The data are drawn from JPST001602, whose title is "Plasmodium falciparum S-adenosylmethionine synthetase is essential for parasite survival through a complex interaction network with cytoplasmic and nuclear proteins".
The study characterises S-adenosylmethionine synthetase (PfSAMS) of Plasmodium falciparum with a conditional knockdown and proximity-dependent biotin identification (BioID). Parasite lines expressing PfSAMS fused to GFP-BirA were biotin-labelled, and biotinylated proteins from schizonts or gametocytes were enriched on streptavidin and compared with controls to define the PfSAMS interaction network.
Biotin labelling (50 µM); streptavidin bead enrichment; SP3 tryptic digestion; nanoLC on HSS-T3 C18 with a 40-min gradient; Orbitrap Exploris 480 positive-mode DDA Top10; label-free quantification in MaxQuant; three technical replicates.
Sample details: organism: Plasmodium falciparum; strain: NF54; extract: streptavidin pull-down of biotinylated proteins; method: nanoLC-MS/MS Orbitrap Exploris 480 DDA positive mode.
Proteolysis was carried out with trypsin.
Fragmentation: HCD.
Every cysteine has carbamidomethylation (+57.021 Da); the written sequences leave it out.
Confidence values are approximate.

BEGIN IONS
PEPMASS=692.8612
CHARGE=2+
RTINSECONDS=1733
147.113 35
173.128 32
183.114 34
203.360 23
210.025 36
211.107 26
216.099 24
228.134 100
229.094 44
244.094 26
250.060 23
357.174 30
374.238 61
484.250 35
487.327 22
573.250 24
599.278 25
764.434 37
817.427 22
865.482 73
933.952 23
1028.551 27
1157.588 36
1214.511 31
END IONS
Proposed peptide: LNEYTNYINLK (confidence 0.99)
Modified residues: none; Elemental formula: C63H97N15O20; Theoretical neutral mass: 1383.7034 Da; Share of listed intensity explained: 59%; Bond coverage: 7 of 10; Order taken from the database: L1-N2, N6-Y7, N9-L10
Assignments:
147.113,y1
374.238,y3
487.327,y4
764.434,y6
865.482,y7
1028.551,y8
1157.588,y9
228.134,b2
357.174,b3
211.107,b2-NH3
216.099,internal TN
244.094,internal NE